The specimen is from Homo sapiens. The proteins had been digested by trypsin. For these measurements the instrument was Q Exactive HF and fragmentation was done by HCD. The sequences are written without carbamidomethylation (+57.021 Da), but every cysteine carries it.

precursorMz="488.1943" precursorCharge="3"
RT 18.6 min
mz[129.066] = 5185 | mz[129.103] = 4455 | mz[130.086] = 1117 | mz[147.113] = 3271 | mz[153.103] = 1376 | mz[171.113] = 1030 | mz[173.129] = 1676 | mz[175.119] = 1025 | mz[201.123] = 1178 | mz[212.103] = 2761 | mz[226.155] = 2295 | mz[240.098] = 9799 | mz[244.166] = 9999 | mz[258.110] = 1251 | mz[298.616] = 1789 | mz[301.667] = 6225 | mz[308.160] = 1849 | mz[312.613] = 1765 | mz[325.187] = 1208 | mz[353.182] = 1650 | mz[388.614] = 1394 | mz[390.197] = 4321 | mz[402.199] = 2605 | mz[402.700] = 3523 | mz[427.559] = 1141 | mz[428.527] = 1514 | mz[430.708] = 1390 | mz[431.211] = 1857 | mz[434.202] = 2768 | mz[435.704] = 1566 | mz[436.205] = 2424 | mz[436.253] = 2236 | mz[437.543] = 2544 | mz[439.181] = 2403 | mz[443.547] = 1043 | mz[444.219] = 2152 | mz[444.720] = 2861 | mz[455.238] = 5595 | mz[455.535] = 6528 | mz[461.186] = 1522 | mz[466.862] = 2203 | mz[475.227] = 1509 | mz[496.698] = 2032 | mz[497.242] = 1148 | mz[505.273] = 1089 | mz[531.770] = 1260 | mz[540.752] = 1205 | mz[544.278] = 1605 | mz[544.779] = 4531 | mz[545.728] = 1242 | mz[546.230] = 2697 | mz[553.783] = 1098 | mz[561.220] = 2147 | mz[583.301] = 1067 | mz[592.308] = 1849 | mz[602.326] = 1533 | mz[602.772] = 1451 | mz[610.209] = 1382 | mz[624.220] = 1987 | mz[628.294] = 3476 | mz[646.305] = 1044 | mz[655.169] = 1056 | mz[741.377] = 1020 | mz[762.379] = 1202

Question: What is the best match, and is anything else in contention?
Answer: M[Oxidation]HDSHLGS[Phospho]EEPK [98%]

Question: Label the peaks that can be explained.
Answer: [(129.103, "y1-H2O"), (130.086, "y1-NH3"), (147.113, "y1"), (226.155, "y2-H2O"), (244.166, "y2"), (312.613, "b5 2+"), (439.181, "y11 3+"), (455.535, "parent-H3PO4 3+"), (466.862, "parent-CH4SO 3+"), (496.698, "b9-H3PO4 2+"), (540.752, "y10-H3PO4 2+"), (561.220, "b10-H3PO4 2+"), (610.209, "b10 2+"), (624.220, "b5"), (628.294, "y6-H3PO4"), (741.377, "y7-H3PO4")]